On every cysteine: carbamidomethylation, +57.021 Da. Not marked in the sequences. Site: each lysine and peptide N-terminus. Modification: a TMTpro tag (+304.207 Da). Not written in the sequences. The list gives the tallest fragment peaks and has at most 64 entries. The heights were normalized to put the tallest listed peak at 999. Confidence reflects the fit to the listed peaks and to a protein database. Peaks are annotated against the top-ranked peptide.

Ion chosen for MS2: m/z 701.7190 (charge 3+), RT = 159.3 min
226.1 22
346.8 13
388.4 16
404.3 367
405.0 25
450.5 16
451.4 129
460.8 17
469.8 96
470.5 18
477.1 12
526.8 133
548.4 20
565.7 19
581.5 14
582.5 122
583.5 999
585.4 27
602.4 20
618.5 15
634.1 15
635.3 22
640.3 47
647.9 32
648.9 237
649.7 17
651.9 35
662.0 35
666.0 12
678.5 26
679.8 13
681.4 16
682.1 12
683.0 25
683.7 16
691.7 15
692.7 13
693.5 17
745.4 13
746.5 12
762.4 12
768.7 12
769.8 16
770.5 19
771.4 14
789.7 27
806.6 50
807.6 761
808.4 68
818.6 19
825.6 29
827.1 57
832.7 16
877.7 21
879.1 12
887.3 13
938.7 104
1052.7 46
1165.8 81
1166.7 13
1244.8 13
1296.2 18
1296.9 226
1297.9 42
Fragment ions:
y7^2+ or b8^2+ 583.5
y4 807.6
b1 or y4^2+ 404.3
b9^2+ 648.9
b9 1296.9
y1 451.4
y2 582.5
y5 or b6 938.7
b6^2+ or y5^2+ 469.8
y7 or b8 1165.8
y4 isotope 808.4
b12^2+ 827.1
b7 1052.7
b9 isotope 1297.9
b5 825.6
y4-H2O 789.7
b4 678.5
Leading candidate: VGGCFLNLMPQMK (99%)
Theoretical neutral mass: 2102.1336 Da
Bond coverage: 6 of 12
Order not fixed by the main ion series: V1-C4, L6-N7, L8-M9, P10-Q11

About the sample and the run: The sample was taken from Homo sapiens. Proteome integral solubility alteration (PISA) thermal stability assays were used to find proteins whose thermostability changes with calcium, across human cell lysate, yeast lysate and mouse mitochondria. In these runs, HEK293T lysates treated with EGTA, calcium, magnesium or calcium plus magnesium were heated over a 42-62 °C gradient, and the soluble fractions were TMTpro-multiplexed and fractionated. Recorded for this sample: strain: HEK293T; material: cell lysate, soluble fraction after heating; treatment: thermal gradient 42-62 °C (PISA). Digestion of the proteins employed trypsin. Fragmentation: CID; instrument: Orbitrap Eclipse. Expect fragment mass errors of up to 0.5 m/z.